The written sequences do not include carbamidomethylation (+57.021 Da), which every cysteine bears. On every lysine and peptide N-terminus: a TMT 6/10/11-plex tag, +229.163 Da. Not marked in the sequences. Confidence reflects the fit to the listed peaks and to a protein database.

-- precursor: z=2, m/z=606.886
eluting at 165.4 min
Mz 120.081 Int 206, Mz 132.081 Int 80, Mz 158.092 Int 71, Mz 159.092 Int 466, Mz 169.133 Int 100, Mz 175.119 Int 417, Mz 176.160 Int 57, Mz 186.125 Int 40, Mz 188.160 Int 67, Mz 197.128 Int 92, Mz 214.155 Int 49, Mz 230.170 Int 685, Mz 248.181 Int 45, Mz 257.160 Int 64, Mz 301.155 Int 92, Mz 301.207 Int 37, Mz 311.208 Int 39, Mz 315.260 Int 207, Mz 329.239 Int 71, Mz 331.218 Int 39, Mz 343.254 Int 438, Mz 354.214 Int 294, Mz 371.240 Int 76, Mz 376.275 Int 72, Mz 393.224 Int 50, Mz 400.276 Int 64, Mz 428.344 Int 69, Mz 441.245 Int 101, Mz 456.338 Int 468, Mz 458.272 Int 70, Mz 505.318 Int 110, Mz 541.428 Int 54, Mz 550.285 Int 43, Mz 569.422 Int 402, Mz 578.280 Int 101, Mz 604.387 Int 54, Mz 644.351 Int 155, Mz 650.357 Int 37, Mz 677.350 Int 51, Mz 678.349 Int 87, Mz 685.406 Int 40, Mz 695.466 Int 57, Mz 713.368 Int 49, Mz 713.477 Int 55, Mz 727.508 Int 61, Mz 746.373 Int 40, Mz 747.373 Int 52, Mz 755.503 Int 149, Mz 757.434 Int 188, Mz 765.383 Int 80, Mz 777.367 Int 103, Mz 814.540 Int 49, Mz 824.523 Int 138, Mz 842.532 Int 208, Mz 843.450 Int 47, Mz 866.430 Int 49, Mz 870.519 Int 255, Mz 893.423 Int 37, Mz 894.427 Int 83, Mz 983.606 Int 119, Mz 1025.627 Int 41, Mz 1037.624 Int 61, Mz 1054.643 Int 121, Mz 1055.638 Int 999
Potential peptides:
* LIIWSPVR [99%]
Modifications: only the fixed ones; Elemental formula: C56[13C]4H98N13[15N]O12; Backbone bonds with an ion: 6 of 7; Taxon: Homo sapiens; Measured neutral mass: 1211.757 Da
Fragment matches: 230.170 = tag ion, 456.338 = b2, 159.092 = immonium W, 343.254 = b1, 175.119 = y1, 569.422 = b3, 354.214 = y3-NH3, 870.519 = y7, 842.532 = b5, 315.260 = a1, 757.434 = y6, 644.351 = y5, 755.503 = b4, 824.523 = b5-H2O, 441.245 = y4-NH3, 169.133 = internal PV-CO, 197.128 = internal PV, 371.240 = y3, 158.092 = y1-NH3, 458.272 = y4, 428.344 = a2, 257.160 = y2-NH3, 727.508 = a4, 541.428 = a3, 814.540 = a5

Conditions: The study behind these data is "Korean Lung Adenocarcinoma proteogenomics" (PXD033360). Biological source: Homo sapiens. Recorded for this sample: material: lung tissue; clinical group: never-smoker lung adenocarcinoma without EGFR or ALK alteration; extract: tryptic peptides, high-pH reversed-phase fraction, global proteome; fraction: 10. Cleavage enzyme: trypsin. The instrument was Q Exactive, and the fragmentation method was HCD.